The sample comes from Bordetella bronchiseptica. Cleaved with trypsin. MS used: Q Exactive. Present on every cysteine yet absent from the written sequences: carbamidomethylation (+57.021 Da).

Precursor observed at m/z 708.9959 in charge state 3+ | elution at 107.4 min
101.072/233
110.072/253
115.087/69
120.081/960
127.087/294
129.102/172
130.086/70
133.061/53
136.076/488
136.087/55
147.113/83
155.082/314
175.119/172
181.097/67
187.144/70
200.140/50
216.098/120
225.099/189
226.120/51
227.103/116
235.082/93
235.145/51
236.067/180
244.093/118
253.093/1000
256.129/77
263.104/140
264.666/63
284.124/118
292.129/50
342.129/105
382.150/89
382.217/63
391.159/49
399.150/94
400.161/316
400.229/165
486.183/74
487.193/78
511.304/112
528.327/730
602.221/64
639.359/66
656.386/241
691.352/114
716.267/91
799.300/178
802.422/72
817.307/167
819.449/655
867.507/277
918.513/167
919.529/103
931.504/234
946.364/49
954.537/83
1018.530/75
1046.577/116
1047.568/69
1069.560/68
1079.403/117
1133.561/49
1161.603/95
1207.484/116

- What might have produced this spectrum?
  1. DHFSDGGTFDQVYQPQRK [99%]

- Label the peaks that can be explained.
  101.07  Imm-Q
110.07  Imm-H
120.08  Imm-F
129.10  y1-18
130.09  y1-17
136.08  Imm-Y
147.11  y1
216.10  internal GGT
225.10  a2
226.12  internal QP
235.08  b2-18
244.09  internal DQ
253.09  b2
263.10  internal FD
264.67  y4^2
292.13  internal YQ
382.15  b3-18
382.22  internal PQR
391.16  internal FDQ
400.16  b3
487.19  b4
511.30  y4-17
528.33  y4
602.22  b5
639.36  y5-17
656.39  y5
716.27  b7
799.30  b8-18
802.42  y6-17
817.31  b8
819.45  y6
918.51  y7
946.36  b9-18
1046.58  y8
1079.40  b10
1161.60  y9
1207.48  b11
Likely also present: GPEDSPSAVM(ox)AIAR [z=2] - b2 155.08, y1 175.12, b3 284.12, b4 399.15, b5 486.18, y9 931.50, y10 1018.53, y11 1133.56